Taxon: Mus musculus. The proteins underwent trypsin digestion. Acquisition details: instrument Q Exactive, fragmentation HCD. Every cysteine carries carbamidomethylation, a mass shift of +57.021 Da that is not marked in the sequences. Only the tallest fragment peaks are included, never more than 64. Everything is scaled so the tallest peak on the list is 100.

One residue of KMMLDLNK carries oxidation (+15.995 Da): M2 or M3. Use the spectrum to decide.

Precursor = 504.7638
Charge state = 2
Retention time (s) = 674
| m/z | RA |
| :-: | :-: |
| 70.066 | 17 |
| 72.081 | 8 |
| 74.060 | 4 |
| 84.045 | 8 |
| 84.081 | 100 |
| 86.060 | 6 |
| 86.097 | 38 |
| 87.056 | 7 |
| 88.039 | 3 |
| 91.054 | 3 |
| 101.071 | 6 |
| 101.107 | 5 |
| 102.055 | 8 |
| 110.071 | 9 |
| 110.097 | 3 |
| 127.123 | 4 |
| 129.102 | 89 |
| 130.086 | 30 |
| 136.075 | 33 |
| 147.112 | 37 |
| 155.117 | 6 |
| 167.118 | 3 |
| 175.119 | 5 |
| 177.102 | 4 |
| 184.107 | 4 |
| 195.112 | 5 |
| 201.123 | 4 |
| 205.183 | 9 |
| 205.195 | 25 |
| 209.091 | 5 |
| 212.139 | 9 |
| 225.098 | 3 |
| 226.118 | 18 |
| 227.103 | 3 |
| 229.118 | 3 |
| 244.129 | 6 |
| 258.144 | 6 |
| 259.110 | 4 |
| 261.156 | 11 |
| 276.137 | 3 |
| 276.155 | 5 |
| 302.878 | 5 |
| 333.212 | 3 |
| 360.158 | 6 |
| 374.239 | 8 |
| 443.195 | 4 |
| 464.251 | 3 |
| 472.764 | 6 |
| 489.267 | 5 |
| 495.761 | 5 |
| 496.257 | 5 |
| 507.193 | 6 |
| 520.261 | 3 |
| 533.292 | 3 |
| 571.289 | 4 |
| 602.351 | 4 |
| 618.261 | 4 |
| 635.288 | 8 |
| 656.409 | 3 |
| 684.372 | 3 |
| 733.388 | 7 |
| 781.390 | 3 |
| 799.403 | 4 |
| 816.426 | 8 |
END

The fragment evidence, b2 at 276.137 and y6 at 733.388, agrees with M2 but not with M3. Result: site M2, KM[+15.9949]MLDLNK.

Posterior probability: 99%
Marked peaks:
84.081,imm(K-NH3)
86.097,imm(L/I)
87.056,imm(N)
88.039,imm(D)
101.107,a1
129.102,y1-H2O
130.086,y1-NH3
147.112,y1
212.139,b2-CH4SO
244.129,y2-NH3
259.110,b2-NH3
261.156,y2
276.137,b2
360.158,int MLD
374.239,y3
472.764,p-CH4SO++
489.267,y4
495.761,p-H2O++
507.193,int M[+15.9949]MLD
520.261,b4
571.289,b5-CH4SO
602.351,y5
618.261,b5-NH3
635.288,b5
684.372,b6-CH4SO
733.388,y6
816.426,y7-CH4SO